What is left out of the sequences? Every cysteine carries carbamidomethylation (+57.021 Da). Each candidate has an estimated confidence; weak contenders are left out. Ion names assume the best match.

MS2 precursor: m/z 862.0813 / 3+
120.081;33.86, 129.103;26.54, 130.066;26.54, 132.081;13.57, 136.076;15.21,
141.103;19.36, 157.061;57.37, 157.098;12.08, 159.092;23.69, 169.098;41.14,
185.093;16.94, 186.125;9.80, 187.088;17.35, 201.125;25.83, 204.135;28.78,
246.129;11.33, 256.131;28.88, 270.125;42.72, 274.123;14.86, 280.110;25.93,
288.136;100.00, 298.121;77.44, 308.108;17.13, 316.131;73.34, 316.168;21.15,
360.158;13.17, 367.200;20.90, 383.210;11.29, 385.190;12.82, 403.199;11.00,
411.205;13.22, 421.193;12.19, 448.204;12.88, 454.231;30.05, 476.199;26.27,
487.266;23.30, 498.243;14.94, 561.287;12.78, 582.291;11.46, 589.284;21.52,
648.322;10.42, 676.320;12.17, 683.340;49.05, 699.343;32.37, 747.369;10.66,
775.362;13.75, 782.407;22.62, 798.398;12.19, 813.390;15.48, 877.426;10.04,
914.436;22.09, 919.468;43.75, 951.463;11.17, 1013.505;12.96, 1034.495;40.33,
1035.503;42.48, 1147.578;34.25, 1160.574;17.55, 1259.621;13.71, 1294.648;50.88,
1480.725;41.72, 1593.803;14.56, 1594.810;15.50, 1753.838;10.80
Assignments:
ion	m/z
y2	204.135
y3	367.200
y4	454.231
y5	582.291
y6	683.340
y7	782.407
y8	919.468
y9	1034.495
y10	1147.578
y11	1294.648
y12	1480.725
y13	1593.803
y14	1753.838
y14^2+	877.426
b2	316.131
b15^2+	951.463
y1-H2O	129.103
y2-H2O	186.125
b2-H2O	298.121
b3-H2O	411.205
b7-H2O	813.390
a2	288.136
int. PA-CO	141.103
int. SP-CO	157.098
int. PA	169.098
int. SP	185.093
int. IS	201.125
int. CL-CO	246.129
int. SPA	256.131
int. CL	274.123
int. FC	308.108
int. PAF	316.168
int. SPAF	403.199
int. FCL	421.193
int. PAFC	476.199
int. PAFCL	589.284
int. PAFCLW	775.362
imm F	120.081
imm Y	136.076
imm W	159.092
y9 iso1	1035.503
y13 iso1	1594.810
Matches: {"EWISPAFCLWFIDHVTQSYGK": "99%"}
Precursor mass error: -1.4 ppm | Share of listed intensity explained: 73% | Protein match: Carboxypeptidase B2 (CPB2, A0A6J2CNQ7) | Protein positions: 184-204 | Species: Zalophus californianus | Order not shown by the fragments: E1-W2, I3-F7, G20-K21
Further peaks fit a co-eluting peptide: FFKPAMPFDLMVFVTNPDGSPAR (3+), giving y5 487.266, y7 699.343, y9 914.436, y10 1013.505, y11 1160.574

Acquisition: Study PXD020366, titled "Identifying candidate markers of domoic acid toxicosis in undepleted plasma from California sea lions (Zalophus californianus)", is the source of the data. The sample analysed here came from Zalophus californianus. Experimental condition: material: plasma, undepleted. The proteins had been digested by trypsin. Measurements were performed with Orbitrap Fusion Lumos as the instrument.